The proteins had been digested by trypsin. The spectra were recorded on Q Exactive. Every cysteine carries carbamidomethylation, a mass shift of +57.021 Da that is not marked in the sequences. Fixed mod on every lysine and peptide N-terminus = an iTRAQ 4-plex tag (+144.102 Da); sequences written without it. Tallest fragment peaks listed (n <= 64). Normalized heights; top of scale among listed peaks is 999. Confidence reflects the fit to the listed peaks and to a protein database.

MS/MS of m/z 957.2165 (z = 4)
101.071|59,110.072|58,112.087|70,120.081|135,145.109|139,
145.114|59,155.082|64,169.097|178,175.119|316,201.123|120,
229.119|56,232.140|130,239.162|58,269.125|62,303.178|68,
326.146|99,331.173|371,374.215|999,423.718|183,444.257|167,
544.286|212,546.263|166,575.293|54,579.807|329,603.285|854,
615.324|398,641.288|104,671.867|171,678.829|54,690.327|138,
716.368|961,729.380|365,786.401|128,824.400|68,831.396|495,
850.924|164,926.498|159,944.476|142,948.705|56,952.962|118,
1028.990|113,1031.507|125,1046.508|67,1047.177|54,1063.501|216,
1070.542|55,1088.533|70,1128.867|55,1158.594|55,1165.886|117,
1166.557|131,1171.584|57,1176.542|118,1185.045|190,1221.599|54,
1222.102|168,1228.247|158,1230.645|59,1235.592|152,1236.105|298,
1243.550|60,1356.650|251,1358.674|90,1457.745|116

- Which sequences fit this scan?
  ADLMDRLQAALDNEAGGRPAMEPGNGSLDLGGDAAGR (prob. 0.99)

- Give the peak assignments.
  Q immonium (101.071); R-NH3 immonium (112.087); cleaved tag (145.109); int. PG (155.082); int. PA (169.097); y1 (175.119); int. SL (201.123); int. DL (229.119); y2 (232.140); int. PGN (269.125); y3 (303.178); int. PGNG (326.146); b2 (331.173); y4 (374.215); b6++ (423.718); b3 (444.257); b8++ (544.286); y6 (546.263); b4 (575.293); b9++ (579.807); y7 (603.285); b10++ (615.324); b11++ (671.867); y15++ (678.829); b5 (690.327); y8 (716.368); b12++ (729.380); b13++ (786.401); y9 (831.396); b14++ (850.924); y10 (944.476); precursor-NH3++++ (952.962); y11 (1031.507); y23++ (1063.501); b8-NH3 (1070.542); y12 (1088.533); y35+++ (1165.886); y25-NH3++ (1176.542); y25++ (1185.045); b22++ (1235.592); y15 (1356.650); b12 (1457.745)

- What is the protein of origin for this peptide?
  Heterogeneous nuclear ribonucleoprotein U (Hnrnpu, Q8VEK3), residues 32 to 68.

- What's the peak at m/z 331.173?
  That peak, m/z 331.173, is b2: the first 2 residues (AD), charge 1+.